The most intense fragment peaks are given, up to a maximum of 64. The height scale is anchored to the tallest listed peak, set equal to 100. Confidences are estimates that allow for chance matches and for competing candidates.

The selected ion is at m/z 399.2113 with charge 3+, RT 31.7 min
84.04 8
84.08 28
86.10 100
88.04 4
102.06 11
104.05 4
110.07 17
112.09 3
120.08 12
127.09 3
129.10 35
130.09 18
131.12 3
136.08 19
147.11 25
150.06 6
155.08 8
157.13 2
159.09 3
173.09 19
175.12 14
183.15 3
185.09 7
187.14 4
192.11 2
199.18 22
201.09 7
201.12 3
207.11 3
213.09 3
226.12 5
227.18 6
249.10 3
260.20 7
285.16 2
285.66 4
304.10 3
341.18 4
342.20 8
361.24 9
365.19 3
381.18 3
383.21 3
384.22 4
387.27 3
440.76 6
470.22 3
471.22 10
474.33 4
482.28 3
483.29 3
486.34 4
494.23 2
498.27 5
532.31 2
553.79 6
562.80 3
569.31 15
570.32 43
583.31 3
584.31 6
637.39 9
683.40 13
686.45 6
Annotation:
147.11 → y1
260.20 → y2
361.24 → y3
474.33 → y4
637.39 → y5
440.76 → y7++
498.27 → y8++
562.80 → y9++
201.09 → b2
129.10 → y1-H2O
130.09 → y1-NH3
553.79 → y9-H2O++
173.09 → a2
84.04 → immonium E-H2O
84.08 → immonium K-NH3
86.10 → immonium L/I
88.04 → immonium D
102.06 → immonium E
136.08 → immonium Y
Likeliest peptide: AEDDKYITIK
Conf.: 0.99
Modifications: none
Chemical formula: C53H86N12O19
Theoretical neutral mass: 1194.6132 Da
Mass error: -1.0 ppm
Bond coverage: 8 of 9
Order not shown by the fragments: D4-K5

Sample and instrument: Sample source (organism): Maribacter sp. MAR_2009_72. Conditions of this sample: strain: MAR_2009_72 (DSM 29384); material: cells; medium: HaHa_100V with 0.3 g/L casamino acids; treatment: galactose; dose: 2 g/L; time: harvest at OD600 0.25. Protease for the digest: trypsin. How were the spectra acquired? On Q Exactive HF, using HCD.